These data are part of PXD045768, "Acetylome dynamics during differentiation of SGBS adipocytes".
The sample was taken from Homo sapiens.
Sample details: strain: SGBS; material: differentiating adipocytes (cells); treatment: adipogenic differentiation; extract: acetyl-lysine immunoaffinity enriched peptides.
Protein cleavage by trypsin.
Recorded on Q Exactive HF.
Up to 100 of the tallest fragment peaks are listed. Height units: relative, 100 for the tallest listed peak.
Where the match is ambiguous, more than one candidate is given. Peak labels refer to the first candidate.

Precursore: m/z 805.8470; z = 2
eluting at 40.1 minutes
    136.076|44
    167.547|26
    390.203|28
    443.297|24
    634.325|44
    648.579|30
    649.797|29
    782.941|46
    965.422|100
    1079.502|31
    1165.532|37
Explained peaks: y3+ (390.203) | y5+ (634.325) | y8+ (965.422) | y10+ (1165.532)
Candidate sequences: {"GSDGESIGNC[Carbamidomethyl]PFSQR": "high, 90%"}
Modified residues: carbamidomethylation on C10 | Formula: C64H99N21O26S | Theoretical neutral mass: 1609.6791 Da | Precursor error: +0.2 ppm | Intensity explained: 48% | Species: Homo sapiens | Precursor neutral mass: 1609.679 Da | Cleavage: one end was not made by the enzyme